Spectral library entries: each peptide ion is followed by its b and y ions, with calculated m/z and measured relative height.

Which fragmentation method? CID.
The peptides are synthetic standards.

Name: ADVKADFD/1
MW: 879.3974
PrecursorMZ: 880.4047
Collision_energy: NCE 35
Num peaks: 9
281.113 1 y2+
396.140 3 y3+
414.235 16 b4+
467.177 8 y4+
485.272 14 b5+
595.272 15 y5+
600.299 30 b6+
694.341 100 y6+
747.367 87 b7+

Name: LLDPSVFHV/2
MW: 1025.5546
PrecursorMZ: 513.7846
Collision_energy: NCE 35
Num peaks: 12
227.175 31 b2+
342.202 40 b3+
343.187 7 y6++
400.701 19 y7++
402.214 5 y3+
455.245 5 b8++
457.243 1 y8++
588.314 2 y5+
625.356 3 b6+
685.367 59 y6+
800.394 100 y7+
913.478 3 y8+

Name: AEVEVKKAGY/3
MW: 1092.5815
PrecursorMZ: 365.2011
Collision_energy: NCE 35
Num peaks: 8
201.087 13 b2+
300.155 1 b3+
333.203 22 y6++
397.724 2 y7++
429.198 3 b4+
438.235 1 y4+
447.258 100 y8++
511.779 20 y9++

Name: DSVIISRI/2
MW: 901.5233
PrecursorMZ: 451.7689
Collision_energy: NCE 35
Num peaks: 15
132.102 6 y1+
203.066 6 b2+
288.203 16 y2+
301.205 2 y5++
302.135 31 b3+
350.739 13 y6++
375.235 37 y3+
386.222 50 b7++
415.219 64 b4+
488.319 100 y4+
528.303 29 b5+
601.403 94 y5+
615.335 11 b6+
700.472 12 y6+
771.436 61 b7+

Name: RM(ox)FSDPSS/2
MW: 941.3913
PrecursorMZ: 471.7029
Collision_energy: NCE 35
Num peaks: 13
193.082 3 y2+
290.135 35 y3+
304.144 2 b2+
375.666 10 b6++
405.162 6 y4+
419.182 100 b7++
451.212 3 b3+
492.194 2 y5+
538.244 6 b4+
639.262 2 y6+
653.271 49 b5+
750.324 5 b6+
837.356 17 b7+

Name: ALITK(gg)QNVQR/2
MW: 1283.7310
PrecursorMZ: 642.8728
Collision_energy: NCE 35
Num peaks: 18
185.128 2 b2+
298.213 5 b3+
303.178 27 y2+
399.260 10 b4+
402.246 18 y3+
443.746 9 y6++
494.270 81 y7++
516.289 34 y4+
550.812 100 y8++
555.817 2 b9++
607.354 6 y9++
769.457 14 b6+
883.500 6 b7+
886.485 29 y6+
982.568 22 b8+
987.533 48 y7+
1100.617 8 y8+
1110.627 21 b9+

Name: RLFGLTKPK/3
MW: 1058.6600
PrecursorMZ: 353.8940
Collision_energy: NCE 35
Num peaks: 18
147.113 2 y1+
209.134 2 b3++
237.158 20 y4++
244.166 17 y2+
270.192 14 b2+
293.700 9 y5++
322.211 9 y6++
344.711 3 b6++
372.261 11 y3+
395.745 1 y7++
417.261 12 b3+
457.285 6 b8++
473.308 71 y4+
474.282 100 b4+
586.392 3 y5+
587.366 15 b5+
643.414 5 y6+
688.414 4 b6+

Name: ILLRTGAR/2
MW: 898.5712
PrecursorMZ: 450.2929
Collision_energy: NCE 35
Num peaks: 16
175.119 63 y1+
227.175 51 b2+
246.156 4 y2+
280.667 6 y5++
303.178 16 y3+
337.209 24 y6++
340.259 4 b3+
393.751 22 y7++
404.225 75 y4+
496.361 27 b4+
560.326 6 y5+
597.408 8 b5+
654.430 6 b6+
673.410 10 y6+
725.467 100 b7+
786.494 2 y7+

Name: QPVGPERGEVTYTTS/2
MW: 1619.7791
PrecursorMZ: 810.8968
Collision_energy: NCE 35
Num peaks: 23
308.145 12 y3+
325.187 5 b3+
471.209 10 y4+
572.256 26 y5+
575.796 5 b11++
608.304 7 b6+
620.296 5 y11++
648.807 29 y12++
657.328 17 b12++
671.325 7 y6+
698.341 26 y13++
707.852 38 b13++
746.868 5 y14++
758.376 31 b14++
764.405 5 b7+
950.469 7 b9+
1013.490 7 y9+
1049.537 21 b10+
1150.585 12 b11+
1239.585 7 y11+
1296.607 100 y12+
1313.648 12 b12+
1395.675 7 y13+

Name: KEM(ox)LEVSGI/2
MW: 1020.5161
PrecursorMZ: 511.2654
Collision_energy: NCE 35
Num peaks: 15
189.123 13 y2+
258.145 4 b2+
276.155 46 y3+
373.691 1 b6++
375.224 31 y4+
405.180 7 b3+
417.207 2 b7++
445.718 8 b8++
518.264 12 b4+
617.350 8 y6+
647.307 45 b5+
746.375 100 b6+
764.386 2 y7+
833.407 48 b7+
890.429 44 b8+

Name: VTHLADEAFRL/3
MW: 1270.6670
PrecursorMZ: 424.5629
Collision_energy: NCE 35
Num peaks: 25
132.102 1 y1+
201.123 3 b2+
218.139 5 y3++
253.658 15 y4++
261.655 2 b5++
288.203 12 y2+
318.179 3 y5++
319.169 28 b6++
338.182 4 b3+
375.693 8 y6++
383.690 32 b7++
411.211 4 y7++
435.271 100 y3+
451.266 3 b4+
492.743 2 b9++
506.309 60 y4+
522.303 13 b5+
536.283 5 y9++
570.793 12 b10++
586.807 11 y10++
635.351 9 y5+
637.330 14 b6+
750.378 3 y6+
766.373 15 b7+
837.410 2 b8+

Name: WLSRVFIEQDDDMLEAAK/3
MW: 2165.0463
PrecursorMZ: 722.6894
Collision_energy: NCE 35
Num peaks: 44
218.150 3 y2+
272.156 18 b4++
289.187 12 y3+
300.171 11 b2+
321.690 3 b5++
387.203 3 b3+
389.194 2 y7++
395.224 4 b6++
418.230 22 y4+
446.708 4 y8++
451.766 12 b7++
504.221 4 y9++
516.287 15 b8++
531.314 25 y5+
543.304 9 b4+
568.250 36 y10++
580.317 39 b9++
632.772 14 y11++
637.830 44 b10++
642.372 19 b5+
662.354 16 y6+
689.314 29 y12++
695.344 40 b11++
752.857 10 b12++
762.848 13 y13++
777.381 22 y7+
789.441 28 b6+
812.382 9 y14++
818.377 14 b13++
874.919 9 b14++
890.433 4 y15++
892.408 36 y8+
902.525 45 b7+
933.949 100 y16++
939.441 22 b15++
974.959 22 b16++
990.491 34 y17++
1007.435 59 y9+
1010.478 24 b17++
1031.567 32 b8+
1135.494 23 y10+
1159.626 2 b9+
1264.536 17 y11+
1389.680 1 b11+

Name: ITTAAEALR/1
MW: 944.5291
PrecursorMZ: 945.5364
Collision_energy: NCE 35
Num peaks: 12
288.203 5 y2+
359.240 100 y3+
387.224 6 b4+
458.261 12 b5+
488.283 13 y4+
559.320 21 y5+
587.304 26 b6+
630.357 40 y6+
658.341 54 b7+
731.405 32 y7+
771.425 19 b8+
832.452 15 y8+

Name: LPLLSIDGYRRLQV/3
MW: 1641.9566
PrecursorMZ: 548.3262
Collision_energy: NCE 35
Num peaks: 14
211.144 7 b2+
324.228 7 b3+
437.312 4 b4+
446.262 21 y7++
503.775 4 y8++
515.330 5 y4+
524.344 2 b5+
560.317 5 y9++
603.833 32 y10++
660.375 37 y11++
716.917 100 y12++
752.455 5 b7+
763.446 4 b13++
765.444 46 y13++